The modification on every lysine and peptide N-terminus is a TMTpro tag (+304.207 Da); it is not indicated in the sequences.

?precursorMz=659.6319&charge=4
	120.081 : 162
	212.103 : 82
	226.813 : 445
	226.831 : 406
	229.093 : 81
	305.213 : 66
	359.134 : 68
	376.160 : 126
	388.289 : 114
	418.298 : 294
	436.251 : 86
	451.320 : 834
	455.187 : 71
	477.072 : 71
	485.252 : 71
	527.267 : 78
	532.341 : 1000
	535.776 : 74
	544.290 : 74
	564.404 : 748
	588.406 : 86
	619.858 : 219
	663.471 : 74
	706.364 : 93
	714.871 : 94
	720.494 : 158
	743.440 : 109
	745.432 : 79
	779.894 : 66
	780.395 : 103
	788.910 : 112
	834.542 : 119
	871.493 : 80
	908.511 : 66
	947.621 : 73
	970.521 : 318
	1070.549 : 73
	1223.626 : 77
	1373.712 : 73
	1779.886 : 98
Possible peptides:
1. LNPNQDTINNFLLNGVIK - confident
Formula: C106[13C]14H197N27[15N]4O34 | Precursor mass error: -0.2 ppm | Source protein: Uncharacterized protein (Bd1184, Q6MNQ6) | Position in protein: 123-140 | Taxon: Bdellovibrio bacteriovorus | Measured neutral mass: 2634.498 Da | Residues the ladder does not order: P3-N4, D6-L12
Annotated peaks: 120.081 -> Imm-F, 212.103 -> int. NP, 229.093 -> int. NN, 305.213 -> cleaved tag, 376.160 -> int. NNF, 418.298 -> b1, 451.320 -> y1, 455.187 -> int. PNQD, 532.341 -> b2, 564.404 -> y2, 663.471 -> y3, 720.494 -> y4, 743.440 -> b4, 834.542 -> y5, 871.493 -> b5, 947.621 -> y6, 1070.549 -> b7-NH3

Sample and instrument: Source organism: Bdellovibrio bacteriovorus HD100. Recorded for this sample: strain: HD100 and K-12 MG1655; material: cell pellet; genotype: wild type; medium: Ca/HEPES buffer. The sample was digested using trypsin. What were the spectra measured on? Orbitrap Fusion Lumos.